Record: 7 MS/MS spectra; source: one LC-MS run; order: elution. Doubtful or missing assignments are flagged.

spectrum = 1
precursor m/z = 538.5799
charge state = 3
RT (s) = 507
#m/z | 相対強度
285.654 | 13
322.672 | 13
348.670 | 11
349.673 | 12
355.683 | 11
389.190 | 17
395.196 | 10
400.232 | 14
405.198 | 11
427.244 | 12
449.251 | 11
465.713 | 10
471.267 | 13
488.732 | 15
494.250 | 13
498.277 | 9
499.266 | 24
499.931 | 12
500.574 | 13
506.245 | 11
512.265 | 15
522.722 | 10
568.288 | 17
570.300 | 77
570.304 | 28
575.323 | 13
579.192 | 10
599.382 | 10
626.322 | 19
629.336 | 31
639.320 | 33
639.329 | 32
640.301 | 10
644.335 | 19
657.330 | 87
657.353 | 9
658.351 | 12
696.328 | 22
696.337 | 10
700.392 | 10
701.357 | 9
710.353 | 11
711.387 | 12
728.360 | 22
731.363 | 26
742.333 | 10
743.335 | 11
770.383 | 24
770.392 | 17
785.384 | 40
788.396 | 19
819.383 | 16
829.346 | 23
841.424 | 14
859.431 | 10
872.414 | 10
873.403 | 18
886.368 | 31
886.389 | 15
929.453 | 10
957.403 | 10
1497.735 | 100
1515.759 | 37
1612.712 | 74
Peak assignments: 575.323 (y5), 829.346 (y7 +SS[Phospho]), 886.368 (y8 +G), 957.403 (y9 +A), 522.722 (y10(2+) +S), 499.266 (b5), 570.300 (b6 +A), 285.654 (b6(2+)), 657.330 (b7 +S), 728.360 (b8 +A), 785.384 (b9 +G), 872.414 (b10 +S), 644.335 (y6-H3PO4), 322.672 (y6-H3PO4(2+)), 731.363 (y7-H3PO4), 788.396 (y8-H3PO4), 859.431 (y9-H3PO4), 639.320 (b7-H2O), 640.301 (b7-NH3), 710.353 (b8-H2O), 355.683 (b8-H2O(2+)), 471.267 (a5), 629.336 (a7)
Possible peptides:
1. DRGVAASAGSS[Phospho]GENKK: 90%

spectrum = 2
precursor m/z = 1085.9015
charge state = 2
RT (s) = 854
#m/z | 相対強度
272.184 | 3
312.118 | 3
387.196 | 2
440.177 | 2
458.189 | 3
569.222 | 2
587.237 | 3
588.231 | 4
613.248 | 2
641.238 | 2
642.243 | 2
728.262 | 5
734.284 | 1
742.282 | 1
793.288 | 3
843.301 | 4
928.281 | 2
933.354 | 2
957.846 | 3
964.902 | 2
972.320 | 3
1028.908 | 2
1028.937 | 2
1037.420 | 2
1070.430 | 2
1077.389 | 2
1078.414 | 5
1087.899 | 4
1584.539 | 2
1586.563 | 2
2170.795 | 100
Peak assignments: 387.196 (y3 +DPR), 641.238 (y5 +SS[Phospho]), 728.262 (y6 +S), 843.301 (y7 +D), 972.320 (y8 +E), 1584.539 (y13), 458.189 (b4), 587.237 (b5 +E), 1070.430 (b9), 440.177 (b4-H2O), 569.222 (b5-H2O), 1077.389 (precursor-NH3(2+)), 2170.795 (precursor)
Possible peptides:
1. EQEAEPEEQEEDSSS[Phospho]DPR: 50%
2. EQEAEPEEQEEDSS[Phospho]SDPR: 30%
3. EQEAEPEEQEEDS[Phospho]SSDPR: 5%
Localization is not certain.

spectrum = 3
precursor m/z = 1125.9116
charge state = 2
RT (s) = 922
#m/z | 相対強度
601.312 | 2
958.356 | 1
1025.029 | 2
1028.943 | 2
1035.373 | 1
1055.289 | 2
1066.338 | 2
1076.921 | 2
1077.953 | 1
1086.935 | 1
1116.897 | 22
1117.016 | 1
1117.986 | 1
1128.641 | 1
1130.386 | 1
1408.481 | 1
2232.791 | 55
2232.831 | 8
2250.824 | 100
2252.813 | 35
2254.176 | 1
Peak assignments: 1035.373 (y8), 1408.481 (y11 +DEE), 958.356 (b7), 1076.921 (precursor-H3PO4(2+)), 1116.897 (precursor-H2O(2+)), 2250.824 (precursor)
Possible peptides:
1. QVTRDY[Phospho]DEEEQGY[Phospho]DSEK: 25%
2. QVT[Phospho]RDYDEEEQGY[Phospho]DSEK: 15%
3. QVTRDY[Phospho]DEEEQGYDS[Phospho]EK: 10%
4. QVT[Phospho]RDYDEEEQGYDS[Phospho]EK: 5%
Localization is not certain.

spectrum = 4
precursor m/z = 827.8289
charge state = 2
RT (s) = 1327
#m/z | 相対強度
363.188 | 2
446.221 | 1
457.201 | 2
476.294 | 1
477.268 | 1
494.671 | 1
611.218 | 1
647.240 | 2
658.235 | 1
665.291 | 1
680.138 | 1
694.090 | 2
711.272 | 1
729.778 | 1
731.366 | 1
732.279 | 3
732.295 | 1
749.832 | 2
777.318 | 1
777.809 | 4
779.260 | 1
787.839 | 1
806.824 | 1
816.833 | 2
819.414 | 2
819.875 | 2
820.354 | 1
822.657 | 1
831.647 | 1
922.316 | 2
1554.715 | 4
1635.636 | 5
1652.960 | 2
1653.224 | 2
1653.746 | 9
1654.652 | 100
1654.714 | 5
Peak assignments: 363.188 (y3 +SEK), 777.318 (y13(2+)), 457.201 (b4), 1654.652 (precursor)
Possible peptides:
1. TPEEGGYS[Phospho]YDISEK: 25%
2. TPEEGGY[Phospho]SYDISEK: 20%
3. TPEEGGYSY[Phospho]DISEK: 10%
Localization is not certain.

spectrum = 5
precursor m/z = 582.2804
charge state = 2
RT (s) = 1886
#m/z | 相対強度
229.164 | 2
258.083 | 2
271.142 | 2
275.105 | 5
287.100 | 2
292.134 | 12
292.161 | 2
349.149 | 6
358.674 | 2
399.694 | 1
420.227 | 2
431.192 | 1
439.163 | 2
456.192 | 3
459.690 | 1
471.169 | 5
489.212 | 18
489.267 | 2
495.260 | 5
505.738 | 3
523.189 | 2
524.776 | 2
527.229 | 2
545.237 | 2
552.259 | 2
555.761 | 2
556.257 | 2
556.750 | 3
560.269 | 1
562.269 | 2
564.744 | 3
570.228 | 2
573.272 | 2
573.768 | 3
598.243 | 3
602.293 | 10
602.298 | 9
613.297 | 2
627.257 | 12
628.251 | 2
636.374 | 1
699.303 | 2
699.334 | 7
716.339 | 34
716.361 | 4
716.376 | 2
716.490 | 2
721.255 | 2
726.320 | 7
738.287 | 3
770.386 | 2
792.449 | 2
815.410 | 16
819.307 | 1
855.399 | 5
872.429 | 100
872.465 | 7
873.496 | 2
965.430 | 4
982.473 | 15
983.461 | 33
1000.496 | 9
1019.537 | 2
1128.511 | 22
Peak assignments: 489.212 (y3 +Y[Phospho]VK), 602.293 (y4 +L), 716.339 (y5 +N), 358.674 (y5(2+)), 815.410 (y6 +V), 872.429 (y7 +G), 1000.496 (y8 +Q), 292.134 (b2 +YQ), 349.149 (b3 +G), 562.269 (b5 +VN), 699.303 (y5-NH3), 399.694 (y6-NH3(2+)), 855.399 (y7-NH3), 983.461 (y8-NH3), 275.105 (b2-NH3), 431.192 (b4-NH3), 545.237 (b5-NH3), 573.272 (precursor-H2O(2+)), 573.768 (precursor-NH3(2+)), 271.142 (GVN internal), 456.192 (LY[Phospho]V internal), 471.169 (NLY[Phospho] internal)
Possible peptides:
1. YQGVNLY[Phospho]VK: 99%

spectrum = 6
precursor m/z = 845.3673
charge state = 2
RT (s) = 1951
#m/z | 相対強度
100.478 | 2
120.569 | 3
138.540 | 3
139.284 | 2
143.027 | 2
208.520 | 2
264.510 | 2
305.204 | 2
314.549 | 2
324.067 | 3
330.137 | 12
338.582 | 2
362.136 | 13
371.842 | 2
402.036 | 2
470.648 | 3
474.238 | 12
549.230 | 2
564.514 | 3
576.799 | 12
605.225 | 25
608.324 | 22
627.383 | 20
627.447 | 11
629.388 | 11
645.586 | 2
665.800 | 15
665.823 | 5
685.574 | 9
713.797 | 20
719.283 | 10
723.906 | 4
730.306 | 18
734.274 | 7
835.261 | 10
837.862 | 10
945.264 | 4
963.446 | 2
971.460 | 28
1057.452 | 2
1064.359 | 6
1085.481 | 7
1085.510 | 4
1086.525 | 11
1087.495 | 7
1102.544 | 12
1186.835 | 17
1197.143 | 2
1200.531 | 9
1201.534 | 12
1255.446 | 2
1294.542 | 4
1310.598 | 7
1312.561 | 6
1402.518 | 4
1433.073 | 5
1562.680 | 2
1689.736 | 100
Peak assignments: 627.383 (y5), 971.460 (y7 +TY[Phospho]), 1085.510 (y8 +N), 1200.531 (y9 +D), 730.306 (y11(2+) +MQ), 362.136 (b3 +TEM), 605.225 (b5 +QD), 1402.518 (b11), 1310.598 (y10-H2O), 1201.534 (y9 M+1)
Possible peptides:
1. TEMQDNTY[Phospho]PEILR: 80%
2. TEMQDNT[Phospho]YPEILR: 20%
Localization is not certain.

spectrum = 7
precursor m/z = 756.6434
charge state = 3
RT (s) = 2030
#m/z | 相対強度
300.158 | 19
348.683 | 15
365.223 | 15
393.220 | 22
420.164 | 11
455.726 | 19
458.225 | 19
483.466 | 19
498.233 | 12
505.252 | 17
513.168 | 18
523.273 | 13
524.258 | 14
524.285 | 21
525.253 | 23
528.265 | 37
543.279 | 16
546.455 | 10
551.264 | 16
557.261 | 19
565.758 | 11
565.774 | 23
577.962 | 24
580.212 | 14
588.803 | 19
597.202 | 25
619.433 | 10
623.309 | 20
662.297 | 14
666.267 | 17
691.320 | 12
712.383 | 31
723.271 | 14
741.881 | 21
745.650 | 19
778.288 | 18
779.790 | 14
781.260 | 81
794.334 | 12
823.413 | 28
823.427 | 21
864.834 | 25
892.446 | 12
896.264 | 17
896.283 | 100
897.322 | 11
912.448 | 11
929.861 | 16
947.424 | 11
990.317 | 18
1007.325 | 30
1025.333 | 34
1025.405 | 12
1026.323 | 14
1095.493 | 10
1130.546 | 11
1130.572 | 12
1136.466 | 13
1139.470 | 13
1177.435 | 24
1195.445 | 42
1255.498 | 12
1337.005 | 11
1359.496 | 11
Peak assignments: 781.260 (y6), 896.283 (y7 +D), 1025.333 (y8 +E), 513.168 (y8(2+)), 1195.445 (y10 +GL), 723.271 (y12(2+) +SY), 929.861 (y16(2+)), 823.413 (b8), 1130.546 (b11 +SYG), 1007.325 (y8-H2O), 1177.435 (y10-H2O), 778.288 (y13-H2O(2+)), 393.220 (b4-NH3), 523.273 (b5-H2O), 524.258 (b5-NH3), 892.446 (b9-H2O), 300.158 (GLE internal)
Possible peptides:
1. QPAIMPGQSYGLEDGSC[Carbamidomethyl]SY[Phospho]K: 90%

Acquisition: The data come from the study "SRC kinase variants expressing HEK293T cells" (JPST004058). Species: Homo sapiens. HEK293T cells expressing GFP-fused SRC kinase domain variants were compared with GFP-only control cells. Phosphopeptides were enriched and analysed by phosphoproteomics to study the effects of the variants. Sample conditions: strain: HEK293T; material: cell lysate; extract: TiO2 phosphopeptide enrichment. enzyme=trypsin.